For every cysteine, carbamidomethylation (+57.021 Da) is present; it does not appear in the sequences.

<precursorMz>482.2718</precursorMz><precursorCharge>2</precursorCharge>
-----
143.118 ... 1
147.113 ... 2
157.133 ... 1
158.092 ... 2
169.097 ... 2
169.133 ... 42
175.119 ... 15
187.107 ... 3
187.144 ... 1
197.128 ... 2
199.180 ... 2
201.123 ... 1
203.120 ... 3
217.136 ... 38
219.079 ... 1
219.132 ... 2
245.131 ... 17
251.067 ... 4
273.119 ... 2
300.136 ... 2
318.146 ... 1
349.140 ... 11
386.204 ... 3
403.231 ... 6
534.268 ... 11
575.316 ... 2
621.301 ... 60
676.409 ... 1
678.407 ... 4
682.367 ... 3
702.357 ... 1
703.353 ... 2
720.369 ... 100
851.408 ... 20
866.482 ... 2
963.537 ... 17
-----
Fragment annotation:
175.119 y1+
682.367 y5+
866.482 y7+
169.097 b2+
158.092 y1-NH3+
386.204 b7-H2O++
963.537 p+
Best match: PAIHEQLR
Confidence: 50%
Also possible: something unlisted (prob. 50%)
Neutral mass: 962.529 Da

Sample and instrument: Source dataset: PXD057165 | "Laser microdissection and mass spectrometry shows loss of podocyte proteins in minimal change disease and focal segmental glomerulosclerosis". Sample source (organism): Homo sapiens. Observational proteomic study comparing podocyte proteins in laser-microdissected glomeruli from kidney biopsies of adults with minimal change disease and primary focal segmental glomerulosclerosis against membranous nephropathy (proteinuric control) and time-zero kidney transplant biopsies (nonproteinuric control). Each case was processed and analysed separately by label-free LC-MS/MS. FFPE kidney sections on PEN slides, deparaffinized; glomeruli laser-microdissected; proteins extracted by heating at 98°C in Tris/zwittergent, reduced with TCEP, alkylated with iodoacetamide, digested with trypsin/LysC; label-free LC-MS/MS on Q Exactive. Recorded for this sample: material: kidney glomeruli (laser-microdissected, FFPE biopsy); clinical group: membranous nephropathy. Proteins were digested with trypsin. The experiment used Q Exactive as its mass spectrometer.